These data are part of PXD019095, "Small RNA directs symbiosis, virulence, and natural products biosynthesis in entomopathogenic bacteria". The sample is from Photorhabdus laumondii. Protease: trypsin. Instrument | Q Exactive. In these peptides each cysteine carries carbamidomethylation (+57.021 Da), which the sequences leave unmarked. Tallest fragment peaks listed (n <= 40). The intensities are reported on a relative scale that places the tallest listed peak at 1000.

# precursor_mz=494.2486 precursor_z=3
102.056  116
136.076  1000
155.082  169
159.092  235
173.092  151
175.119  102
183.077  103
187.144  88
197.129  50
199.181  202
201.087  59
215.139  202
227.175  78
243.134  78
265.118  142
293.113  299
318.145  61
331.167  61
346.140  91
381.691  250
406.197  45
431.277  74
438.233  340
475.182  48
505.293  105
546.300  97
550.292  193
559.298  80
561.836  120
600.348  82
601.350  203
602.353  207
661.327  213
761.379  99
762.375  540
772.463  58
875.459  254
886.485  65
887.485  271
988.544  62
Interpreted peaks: 102.056 [a1] | 136.076 [immonium Y] | 173.092 [a2] | 175.119 [y1] | 183.077 [b2-18] | 187.144 [LT-28 internal] | 197.129 [LT-18 internal] | 199.181 [IL-28 internal] | 201.087 [b2] | 215.139 [LT internal] | 227.175 [IL internal] | 243.134 [EI internal] | 265.118 [YE-28 internal] | 293.113 [YE internal] | 331.167 [y5^2] | 346.140 [b3-18] | 381.691 [y6^2] | 406.197 [YEI internal] | 431.277 [y3] | 438.233 [y7^2] | 475.182 [b4-18] | 546.300 [y4] | 550.292 [y9-18^2] | 559.298 [y9^2] | 661.327 [y5] | 762.375 [y6] | 875.459 [y7] | 988.544 [y8]
Peptide matches:
* EAYEILTDDQKR (0.99)
Precursor mass error: +2.3 ppm; Protein: Chaperone protein DnaJ (dnaJ, Q7N8Y3); Protein positions: 52-63; Residues whose order the peaks leave open: E1-A2, Q10-K11